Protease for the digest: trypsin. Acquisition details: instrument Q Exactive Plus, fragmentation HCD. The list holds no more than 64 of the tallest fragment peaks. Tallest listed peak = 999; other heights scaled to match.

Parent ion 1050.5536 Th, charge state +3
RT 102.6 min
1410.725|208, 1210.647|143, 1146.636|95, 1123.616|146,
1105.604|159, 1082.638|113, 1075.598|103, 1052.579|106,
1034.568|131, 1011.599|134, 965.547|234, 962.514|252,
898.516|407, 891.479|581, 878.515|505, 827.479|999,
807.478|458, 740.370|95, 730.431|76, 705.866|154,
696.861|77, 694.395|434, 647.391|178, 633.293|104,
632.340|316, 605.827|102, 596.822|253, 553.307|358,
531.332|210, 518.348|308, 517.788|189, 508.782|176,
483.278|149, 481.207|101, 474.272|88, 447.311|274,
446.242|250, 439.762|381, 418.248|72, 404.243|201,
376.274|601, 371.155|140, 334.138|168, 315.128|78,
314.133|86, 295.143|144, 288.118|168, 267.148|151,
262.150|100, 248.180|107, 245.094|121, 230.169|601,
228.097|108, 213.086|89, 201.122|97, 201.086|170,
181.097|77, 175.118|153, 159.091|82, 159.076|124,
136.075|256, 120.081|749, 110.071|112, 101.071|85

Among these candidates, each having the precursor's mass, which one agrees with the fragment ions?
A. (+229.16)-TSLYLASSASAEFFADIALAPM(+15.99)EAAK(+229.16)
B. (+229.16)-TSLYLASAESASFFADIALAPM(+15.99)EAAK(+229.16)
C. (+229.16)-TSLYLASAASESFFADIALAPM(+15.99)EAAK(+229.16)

Option A: (+229.16)-TSLYLASSASAEFFADIALAPM(+15.99)EAAK(+229.16). b and y ions matched: 19 for A, 16 for B and 16 for C.

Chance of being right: 0.99
Annotated peaks:
ion	m/z
y6-CH4SO	827.479
F immonium	120.081
whole tag	230.169
y1	376.274
y6	891.479
b6	878.515
b5	807.478
b4	694.395
y7-CH4SO	898.516
y3	518.348
y2	447.311
Y immonium	136.075
y7	962.514
y6 2+	446.242
b7	965.547
b3	531.332
b12	1410.725
y4	647.391
internal AE	201.086
internal SAE	288.118
internal FAD	334.138
b9-H2O	1105.604
internal FF-CO	267.148
b9	1123.616
internal FF	295.143
b10	1210.647
y8-CH4SO	1011.599
b8-H2O	1034.568
internal AS	159.076
internal PM(+15.99)	245.094
y9-CH4SO	1082.638
b8	1052.579
y8	1075.598
internal FFAD	481.207
internal SL	201.122
y9	1146.636
y5-CH4SO	730.431
b2	418.248